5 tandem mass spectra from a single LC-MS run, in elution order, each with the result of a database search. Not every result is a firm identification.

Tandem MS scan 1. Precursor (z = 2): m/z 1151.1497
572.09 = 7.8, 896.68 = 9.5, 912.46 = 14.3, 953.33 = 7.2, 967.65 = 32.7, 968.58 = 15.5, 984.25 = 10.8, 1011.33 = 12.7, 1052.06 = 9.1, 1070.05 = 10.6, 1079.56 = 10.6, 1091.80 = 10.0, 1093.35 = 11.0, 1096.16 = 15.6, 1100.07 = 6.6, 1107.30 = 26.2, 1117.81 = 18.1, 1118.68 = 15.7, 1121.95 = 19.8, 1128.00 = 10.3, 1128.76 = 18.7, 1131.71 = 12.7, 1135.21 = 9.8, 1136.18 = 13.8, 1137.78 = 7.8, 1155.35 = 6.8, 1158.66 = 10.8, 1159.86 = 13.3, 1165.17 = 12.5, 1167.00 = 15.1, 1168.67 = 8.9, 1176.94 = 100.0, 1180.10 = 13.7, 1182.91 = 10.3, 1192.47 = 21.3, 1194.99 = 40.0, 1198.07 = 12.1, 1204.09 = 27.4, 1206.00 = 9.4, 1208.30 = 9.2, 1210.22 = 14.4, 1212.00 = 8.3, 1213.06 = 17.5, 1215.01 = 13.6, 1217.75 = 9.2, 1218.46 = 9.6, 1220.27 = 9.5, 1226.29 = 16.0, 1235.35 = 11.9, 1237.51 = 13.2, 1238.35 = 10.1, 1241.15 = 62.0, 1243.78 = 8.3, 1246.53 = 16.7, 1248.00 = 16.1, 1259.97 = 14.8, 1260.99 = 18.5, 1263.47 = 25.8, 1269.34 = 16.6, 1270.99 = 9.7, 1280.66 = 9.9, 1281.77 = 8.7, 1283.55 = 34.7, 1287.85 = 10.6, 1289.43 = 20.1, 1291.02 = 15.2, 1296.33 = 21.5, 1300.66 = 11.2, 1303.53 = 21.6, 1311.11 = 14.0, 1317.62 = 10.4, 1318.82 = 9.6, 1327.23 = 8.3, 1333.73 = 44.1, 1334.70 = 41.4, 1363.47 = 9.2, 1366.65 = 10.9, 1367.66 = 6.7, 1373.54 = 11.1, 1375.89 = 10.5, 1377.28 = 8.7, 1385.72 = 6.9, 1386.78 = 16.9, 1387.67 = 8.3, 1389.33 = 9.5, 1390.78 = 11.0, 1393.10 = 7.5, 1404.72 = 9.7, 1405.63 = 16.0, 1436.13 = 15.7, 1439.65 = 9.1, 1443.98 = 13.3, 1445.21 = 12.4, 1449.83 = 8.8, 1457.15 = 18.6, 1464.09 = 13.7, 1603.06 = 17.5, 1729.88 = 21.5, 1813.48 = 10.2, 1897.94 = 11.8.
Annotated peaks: 572.09 = b4+ | 967.65 = b8+ | 968.58 = b8+ isotope | 1079.56 = y10+ | 1237.51 = y12+ | 1238.35 = y12+ isotope | 1334.70 = y13+ | 1405.63 = y14+ | 1729.88 = y17+ | 1897.94 = y19+ or b18-NH3+
Peptide matches:
1) (tmt)-SSPAPNLAPASPGPAQLQ(deam)LVR, probability 0.25
2) (tmt)-SSPAPNLAPASPGPAQ(deam)LQLVR, probability 0.15
3) anything else, probability 0.60
Precursor neutral mass: 2300.285 Da

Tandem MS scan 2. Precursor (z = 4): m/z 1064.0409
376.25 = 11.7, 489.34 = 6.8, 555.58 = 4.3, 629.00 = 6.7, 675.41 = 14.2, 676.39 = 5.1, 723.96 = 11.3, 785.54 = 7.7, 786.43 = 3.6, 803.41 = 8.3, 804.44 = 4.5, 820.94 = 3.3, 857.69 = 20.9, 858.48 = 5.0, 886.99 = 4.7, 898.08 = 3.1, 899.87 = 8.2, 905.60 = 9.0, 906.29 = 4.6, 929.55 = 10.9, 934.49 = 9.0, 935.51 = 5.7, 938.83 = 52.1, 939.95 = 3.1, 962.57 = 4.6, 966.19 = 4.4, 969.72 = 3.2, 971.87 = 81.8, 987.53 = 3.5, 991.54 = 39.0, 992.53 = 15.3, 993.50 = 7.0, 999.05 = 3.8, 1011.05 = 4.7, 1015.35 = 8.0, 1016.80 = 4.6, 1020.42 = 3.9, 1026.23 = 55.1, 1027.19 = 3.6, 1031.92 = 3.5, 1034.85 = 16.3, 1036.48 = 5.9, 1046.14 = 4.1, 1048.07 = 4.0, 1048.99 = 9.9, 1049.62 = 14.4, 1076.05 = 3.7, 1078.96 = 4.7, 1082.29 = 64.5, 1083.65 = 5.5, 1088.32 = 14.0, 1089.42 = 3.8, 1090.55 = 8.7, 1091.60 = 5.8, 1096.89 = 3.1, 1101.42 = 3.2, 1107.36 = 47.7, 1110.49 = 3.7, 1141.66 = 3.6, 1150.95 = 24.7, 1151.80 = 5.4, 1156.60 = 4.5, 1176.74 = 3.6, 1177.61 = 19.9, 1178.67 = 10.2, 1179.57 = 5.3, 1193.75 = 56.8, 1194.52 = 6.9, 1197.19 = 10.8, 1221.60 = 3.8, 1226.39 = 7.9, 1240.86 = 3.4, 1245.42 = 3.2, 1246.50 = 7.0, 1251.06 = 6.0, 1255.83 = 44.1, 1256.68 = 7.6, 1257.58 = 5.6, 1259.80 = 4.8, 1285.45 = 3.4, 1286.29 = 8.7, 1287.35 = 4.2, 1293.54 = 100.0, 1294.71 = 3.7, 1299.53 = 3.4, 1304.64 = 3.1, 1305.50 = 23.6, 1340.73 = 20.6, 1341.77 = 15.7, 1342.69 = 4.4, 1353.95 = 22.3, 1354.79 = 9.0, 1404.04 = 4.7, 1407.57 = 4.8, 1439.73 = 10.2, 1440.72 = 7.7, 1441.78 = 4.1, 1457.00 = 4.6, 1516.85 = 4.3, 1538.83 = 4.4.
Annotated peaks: 376.25 = y1+ | 489.34 = y2+ | 675.41 = y3+ | 676.39 = y3+ isotope | 723.96 = b11++ | 803.41 = y4+ | 804.44 = y4+ isotope | 820.94 = b13++ | 857.69 = b21+++ | 905.60 = b23+++ | 934.49 = y5+ | 935.51 = y5+ isotope | 938.83 = b24+++ | 971.87 = b25+++ | 987.53 = b7+ | 991.54 = y6+ | 992.53 = y6+ isotope | 1026.23 = b26+++ | 1048.07 = b17++ | 1090.55 = y7+ | 1091.60 = y7+ isotope | 1107.36 = b29+++ | 1176.74 = y19++ | 1177.61 = y8+ | 1178.67 = y8+ isotope | 1221.60 = b9+ | 1340.73 = y9+ | 1341.77 = y9+ isotope | 1439.73 = y10+ | 1440.72 = y10+ isotope | 1538.83 = y11+
Peptide matches:
1) (tmt)-AAVYQPQPHPQPPPYGHC(cam)VTDSGVVYSVGMQWLK(tmt) via the M+1 peak, probability 0.50
2) (tmt)-AAVYQPQPHPQPPPYGHC(cam)VTDSGVVYSVGMQ(deam)WLK(tmt), probability 0.15
3) (tmt)-AAVYQPQPHPQ(deam)PPPYGHC(cam)VTDSGVVYSVGMQWLK(tmt), probability 0.05
4) anything else, probability 0.30
Precursor neutral mass: 4252.134 Da (M+1 peak)

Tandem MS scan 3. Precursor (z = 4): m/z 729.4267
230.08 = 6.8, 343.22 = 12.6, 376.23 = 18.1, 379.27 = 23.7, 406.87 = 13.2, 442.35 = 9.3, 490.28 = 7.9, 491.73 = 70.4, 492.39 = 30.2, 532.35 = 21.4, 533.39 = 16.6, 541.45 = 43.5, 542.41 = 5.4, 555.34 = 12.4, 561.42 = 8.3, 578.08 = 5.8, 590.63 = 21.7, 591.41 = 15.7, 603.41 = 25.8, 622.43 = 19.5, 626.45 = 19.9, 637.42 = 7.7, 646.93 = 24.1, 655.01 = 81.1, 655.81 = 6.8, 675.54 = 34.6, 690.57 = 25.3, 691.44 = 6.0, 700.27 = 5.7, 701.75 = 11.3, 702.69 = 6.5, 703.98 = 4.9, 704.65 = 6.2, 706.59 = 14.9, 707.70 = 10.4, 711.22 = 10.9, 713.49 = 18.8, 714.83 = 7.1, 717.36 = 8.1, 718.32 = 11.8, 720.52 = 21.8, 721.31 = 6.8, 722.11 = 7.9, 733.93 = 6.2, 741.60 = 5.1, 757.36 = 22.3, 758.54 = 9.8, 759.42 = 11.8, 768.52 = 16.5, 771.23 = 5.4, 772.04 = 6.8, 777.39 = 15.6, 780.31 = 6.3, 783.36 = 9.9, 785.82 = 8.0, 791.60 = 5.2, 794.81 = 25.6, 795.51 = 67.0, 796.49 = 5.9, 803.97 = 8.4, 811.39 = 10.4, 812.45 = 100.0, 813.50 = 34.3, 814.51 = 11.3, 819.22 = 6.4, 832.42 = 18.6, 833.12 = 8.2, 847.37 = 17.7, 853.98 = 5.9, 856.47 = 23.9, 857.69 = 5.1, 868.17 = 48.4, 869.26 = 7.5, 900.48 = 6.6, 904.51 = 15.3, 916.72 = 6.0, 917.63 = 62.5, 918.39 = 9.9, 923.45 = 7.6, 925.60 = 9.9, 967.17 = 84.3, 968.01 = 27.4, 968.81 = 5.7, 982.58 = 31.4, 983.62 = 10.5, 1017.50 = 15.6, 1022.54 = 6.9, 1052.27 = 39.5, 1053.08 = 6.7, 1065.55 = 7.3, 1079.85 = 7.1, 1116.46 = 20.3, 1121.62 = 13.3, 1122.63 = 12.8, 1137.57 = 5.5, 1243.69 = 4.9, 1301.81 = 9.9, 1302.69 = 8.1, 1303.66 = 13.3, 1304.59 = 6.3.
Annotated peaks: 376.23 = y1+ | 379.27 = y6++ | 491.73 = y8++ | 532.35 = y3+ | 541.45 = y9++ | 603.41 = y4+ | 626.45 = y11++ | 655.01 = y12++ | 675.54 = b15++ | 690.57 = y13++ | 713.49 = b7+ | 733.93 = y14++ | 757.36 = y6+ | 758.54 = y6+ isotope | 759.42 = b17-H2O++ | 768.52 = b17++ | 783.36 = y15++ | 803.97 = b18++ | 812.45 = b8+ | 813.50 = b8+ isotope | 832.42 = b19++ | 868.17 = b20++ | 917.63 = b21++ | 925.60 = y19++ | 967.17 = b22++ | 982.58 = y8+ | 983.62 = y8+ isotope | 1052.27 = y22++ | 1065.55 = b11+ | 1079.85 = b24++ | 1243.69 = y27++
Peptide matches:
1) (tmt)-AGAGLGGVPGVGGLGVSAGAVVPQPGAGVK(tmt), probability 0.99
Elemental formula: C124[13C]8H222N34[15N]2O37
Calculated monoisotopic mass: 2913.6806 Da
Protein's organism: Homo sapiens
Precursor neutral mass: 2913.678 Da
Stretches of unproven order: A1-A3, G4-G7, P9-V11, G12-G15, P23-Q24, P25-G26, G28-V29

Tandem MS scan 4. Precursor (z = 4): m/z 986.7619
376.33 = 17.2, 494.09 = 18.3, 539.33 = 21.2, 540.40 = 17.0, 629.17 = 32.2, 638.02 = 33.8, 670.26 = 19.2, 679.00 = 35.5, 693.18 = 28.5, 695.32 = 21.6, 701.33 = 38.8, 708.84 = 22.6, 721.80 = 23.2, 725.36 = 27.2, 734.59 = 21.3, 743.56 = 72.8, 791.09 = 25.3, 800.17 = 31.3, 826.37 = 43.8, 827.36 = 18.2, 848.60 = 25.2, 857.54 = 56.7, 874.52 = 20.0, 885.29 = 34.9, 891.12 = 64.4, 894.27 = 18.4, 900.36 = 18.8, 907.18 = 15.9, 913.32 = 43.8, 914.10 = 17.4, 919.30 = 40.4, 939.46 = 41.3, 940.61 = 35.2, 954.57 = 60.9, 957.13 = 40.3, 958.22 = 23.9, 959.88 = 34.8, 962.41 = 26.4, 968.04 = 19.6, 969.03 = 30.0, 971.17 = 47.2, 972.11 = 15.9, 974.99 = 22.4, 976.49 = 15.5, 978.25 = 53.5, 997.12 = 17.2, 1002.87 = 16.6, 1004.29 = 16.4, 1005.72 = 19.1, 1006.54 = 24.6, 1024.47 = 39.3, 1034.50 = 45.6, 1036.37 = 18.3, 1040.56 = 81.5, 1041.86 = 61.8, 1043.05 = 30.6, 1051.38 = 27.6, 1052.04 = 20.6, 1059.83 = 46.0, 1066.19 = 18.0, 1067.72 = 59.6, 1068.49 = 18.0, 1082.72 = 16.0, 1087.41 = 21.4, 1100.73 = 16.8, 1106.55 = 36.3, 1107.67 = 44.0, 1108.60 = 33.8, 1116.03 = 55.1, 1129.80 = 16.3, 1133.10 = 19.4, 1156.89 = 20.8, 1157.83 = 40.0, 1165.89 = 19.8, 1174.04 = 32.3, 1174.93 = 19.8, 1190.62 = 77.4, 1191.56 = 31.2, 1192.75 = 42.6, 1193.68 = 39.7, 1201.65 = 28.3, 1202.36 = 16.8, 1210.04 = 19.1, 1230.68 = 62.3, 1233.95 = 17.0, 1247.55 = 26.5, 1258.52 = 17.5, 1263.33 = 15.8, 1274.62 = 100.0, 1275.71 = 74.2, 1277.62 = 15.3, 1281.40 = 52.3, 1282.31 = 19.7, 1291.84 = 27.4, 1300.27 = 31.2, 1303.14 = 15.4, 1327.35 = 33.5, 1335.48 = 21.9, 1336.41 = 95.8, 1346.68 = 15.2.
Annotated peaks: 376.33 = y1+ | 539.33 = y2+ | 725.36 = y3+ | 826.37 = y4+ | 827.36 = y4+ isotope | 857.54 = b15++ | 939.46 = y5+ | 971.17 = b17++ | 976.49 = a8+ | 1040.56 = y6+ | 1059.83 = y16++ | 1107.67 = b19++ | 1116.03 = y17++ | 1174.04 = y18++ | 1190.62 = b10+ | 1191.56 = b10+ isotope | 1192.75 = b21++ | 1247.55 = b11+ | 1274.62 = y8+ | 1275.71 = y8+ isotope | 1300.27 = b23++
Peptide matches:
1) (tmt)-IESSSASLAN(deam)GHTLDLNC(cam)LVASQAPHTITWYK(tmt), probability 0.80
2) anything else, probability 0.20
Precursor neutral mass: 3943.018 Da

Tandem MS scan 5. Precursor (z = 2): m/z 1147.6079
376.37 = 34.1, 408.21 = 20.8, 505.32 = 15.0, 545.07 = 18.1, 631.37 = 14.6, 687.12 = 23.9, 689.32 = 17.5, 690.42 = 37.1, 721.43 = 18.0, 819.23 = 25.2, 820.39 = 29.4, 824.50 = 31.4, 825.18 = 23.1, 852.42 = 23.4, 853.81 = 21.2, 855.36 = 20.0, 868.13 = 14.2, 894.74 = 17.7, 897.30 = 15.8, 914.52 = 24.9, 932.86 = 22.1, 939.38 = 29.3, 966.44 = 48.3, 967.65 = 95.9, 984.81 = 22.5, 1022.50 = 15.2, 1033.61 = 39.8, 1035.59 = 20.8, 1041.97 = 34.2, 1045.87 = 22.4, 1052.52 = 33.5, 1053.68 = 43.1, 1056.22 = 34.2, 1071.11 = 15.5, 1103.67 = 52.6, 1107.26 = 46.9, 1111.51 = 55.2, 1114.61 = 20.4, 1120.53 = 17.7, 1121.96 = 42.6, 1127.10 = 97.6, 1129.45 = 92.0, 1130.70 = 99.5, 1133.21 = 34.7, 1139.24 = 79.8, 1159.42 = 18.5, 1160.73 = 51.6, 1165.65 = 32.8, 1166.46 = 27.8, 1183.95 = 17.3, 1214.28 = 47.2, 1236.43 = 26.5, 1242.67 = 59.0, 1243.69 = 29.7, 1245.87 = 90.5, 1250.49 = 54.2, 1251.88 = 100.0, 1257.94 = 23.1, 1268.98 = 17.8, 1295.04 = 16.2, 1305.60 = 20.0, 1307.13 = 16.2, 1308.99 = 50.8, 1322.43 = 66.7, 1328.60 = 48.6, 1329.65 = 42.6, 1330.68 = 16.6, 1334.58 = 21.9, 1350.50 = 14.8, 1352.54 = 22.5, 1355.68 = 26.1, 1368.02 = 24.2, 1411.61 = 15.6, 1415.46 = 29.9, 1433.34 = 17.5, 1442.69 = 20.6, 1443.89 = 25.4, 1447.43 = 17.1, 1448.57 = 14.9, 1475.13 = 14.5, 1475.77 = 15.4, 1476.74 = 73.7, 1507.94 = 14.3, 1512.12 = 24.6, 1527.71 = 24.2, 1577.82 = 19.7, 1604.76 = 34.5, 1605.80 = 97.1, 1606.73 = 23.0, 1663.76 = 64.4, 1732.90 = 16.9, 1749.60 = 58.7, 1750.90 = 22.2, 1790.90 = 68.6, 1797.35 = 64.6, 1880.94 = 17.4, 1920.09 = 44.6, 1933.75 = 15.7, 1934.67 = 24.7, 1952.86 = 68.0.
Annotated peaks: 376.37 = y1+ | 505.32 = y2+ | 689.32 = b4+ | 690.42 = y4+ | 819.23 = y5+ | 852.42 = b5+ | 939.38 = b6+ | 966.44 = y6+ | 1052.52 = b7+ | 1129.45 = y7+ | 1165.65 = b8+ | 1166.46 = b8+ isotope | 1242.67 = y8+ | 1243.69 = y8+ isotope | 1328.60 = b9+ | 1329.65 = b9+ isotope | 1355.68 = y9+ | 1442.69 = y10+ | 1475.77 = b10+ | 1604.76 = b11+ | 1605.80 = y11+ | 1606.73 = y11+ isotope
Peptide matches:
1) (tmt)-LW(ox)SGYSLLYFEGQEK(tmt), probability 0.75
2) anything else, probability 0.25
Precursor neutral mass: 2293.201 Da

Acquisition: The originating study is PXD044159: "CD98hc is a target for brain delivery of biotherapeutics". organism=Homo sapiens. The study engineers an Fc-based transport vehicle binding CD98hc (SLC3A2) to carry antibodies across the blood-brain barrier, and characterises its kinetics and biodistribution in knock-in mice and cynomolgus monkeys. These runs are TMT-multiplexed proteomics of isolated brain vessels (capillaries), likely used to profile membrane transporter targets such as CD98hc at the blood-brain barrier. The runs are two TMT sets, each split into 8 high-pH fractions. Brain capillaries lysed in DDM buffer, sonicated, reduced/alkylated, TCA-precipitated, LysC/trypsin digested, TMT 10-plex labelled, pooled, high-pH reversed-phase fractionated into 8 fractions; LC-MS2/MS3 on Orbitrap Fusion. The proteins were cleaved with trypsin. Tandem mass spectra were obtained on Orbitrap Fusion by means of CID fragmentation. Low-resolution MS/MS; allow 0.5 m/z on fragment masses.